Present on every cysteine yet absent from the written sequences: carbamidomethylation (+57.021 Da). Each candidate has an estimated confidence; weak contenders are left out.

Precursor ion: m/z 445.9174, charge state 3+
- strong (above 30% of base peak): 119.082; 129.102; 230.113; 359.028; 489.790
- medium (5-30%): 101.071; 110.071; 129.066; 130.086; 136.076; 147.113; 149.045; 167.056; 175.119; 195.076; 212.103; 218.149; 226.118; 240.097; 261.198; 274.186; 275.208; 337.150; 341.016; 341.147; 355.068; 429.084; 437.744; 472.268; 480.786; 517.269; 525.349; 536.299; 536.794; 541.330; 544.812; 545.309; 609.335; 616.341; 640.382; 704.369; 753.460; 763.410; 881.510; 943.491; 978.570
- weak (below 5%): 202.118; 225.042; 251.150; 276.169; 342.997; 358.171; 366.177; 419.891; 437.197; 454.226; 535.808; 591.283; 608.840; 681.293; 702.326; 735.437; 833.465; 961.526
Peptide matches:
#1 TQQPQLDHLKK | 99%
PTMs: none | Calculated monoisotopic mass: 1334.7306 Da | Explained intensity: 47% | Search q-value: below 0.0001 | Organism: Nasonia vitripennis | Neutral mass: 1334.730 Da
Fragment assignments:
101.071 → immonium Q
110.071 → immonium H
129.102 → y1-H2O
130.086 → y1-NH3
147.113 → y1
202.118 → a2
212.103 → b2-H2O
230.113 → b2
275.208 → y2
341.147 → b3-NH3
358.171 → b3
366.177 → int LDH
454.226 → int PQLD
480.786 → y8-H2O 2+
489.790 → y8 2+
525.349 → y4
544.812 → y9-H2O 2+
545.309 → y9-NH3 2+
591.283 → int PQLDH
608.840 → y10-H2O 2+
609.335 → y10-NH3 2+
640.382 → y5
704.369 → int PQLDHL
753.460 → y6
881.510 → y7
978.570 → y8

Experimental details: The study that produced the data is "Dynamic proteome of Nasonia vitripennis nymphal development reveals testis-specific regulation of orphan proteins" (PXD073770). The sample originates from Nasonia vitripennis. Proteolysis: trypsin. Instrument | Q Exactive HF.